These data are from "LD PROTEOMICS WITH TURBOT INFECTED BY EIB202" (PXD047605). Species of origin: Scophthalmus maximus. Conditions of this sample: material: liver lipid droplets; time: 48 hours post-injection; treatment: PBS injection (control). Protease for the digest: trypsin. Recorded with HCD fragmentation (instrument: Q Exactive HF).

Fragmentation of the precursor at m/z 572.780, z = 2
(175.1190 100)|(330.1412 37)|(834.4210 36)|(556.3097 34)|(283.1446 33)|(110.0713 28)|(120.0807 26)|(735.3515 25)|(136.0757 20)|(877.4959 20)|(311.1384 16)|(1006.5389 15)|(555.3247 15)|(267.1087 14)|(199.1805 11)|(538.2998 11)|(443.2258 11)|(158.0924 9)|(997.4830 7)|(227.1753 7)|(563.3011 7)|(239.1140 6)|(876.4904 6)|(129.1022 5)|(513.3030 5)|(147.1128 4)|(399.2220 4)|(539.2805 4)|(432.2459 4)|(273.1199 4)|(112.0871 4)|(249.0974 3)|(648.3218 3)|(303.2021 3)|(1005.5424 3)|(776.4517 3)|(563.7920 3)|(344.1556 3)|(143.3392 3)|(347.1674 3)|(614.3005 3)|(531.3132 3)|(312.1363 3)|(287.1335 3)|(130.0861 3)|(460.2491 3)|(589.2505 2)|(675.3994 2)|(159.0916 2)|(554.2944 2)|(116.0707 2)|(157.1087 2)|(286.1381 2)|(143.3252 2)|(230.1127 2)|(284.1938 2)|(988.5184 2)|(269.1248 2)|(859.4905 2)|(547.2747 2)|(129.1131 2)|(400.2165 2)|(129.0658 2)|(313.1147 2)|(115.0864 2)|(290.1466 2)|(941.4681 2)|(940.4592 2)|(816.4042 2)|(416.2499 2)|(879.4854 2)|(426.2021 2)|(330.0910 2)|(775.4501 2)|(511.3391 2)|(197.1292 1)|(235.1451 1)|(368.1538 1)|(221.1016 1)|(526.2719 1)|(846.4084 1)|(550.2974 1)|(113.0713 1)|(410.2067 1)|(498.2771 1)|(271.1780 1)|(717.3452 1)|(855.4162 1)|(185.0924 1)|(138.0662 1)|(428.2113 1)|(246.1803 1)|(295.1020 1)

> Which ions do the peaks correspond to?
mz,ion
147.1128,y(1)
246.1803,y(2)
303.2021,y(3)
432.2459,y(4)
547.2747,y(5)
648.3218,y(6)
735.3515,y(7)
834.4210,y(8)
997.4830,y(9)
311.1384,b(2)
410.2067,b(3)
129.1022,y(1)-18
130.0861,y(1)-17
717.3452,y(7)-18
816.4042,y(8)-18
283.1446,a(2)
286.1381,int EGV
120.0807,imm F
136.0757,imm Y

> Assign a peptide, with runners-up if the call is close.
FYVSTDEGVK - near certain, 99%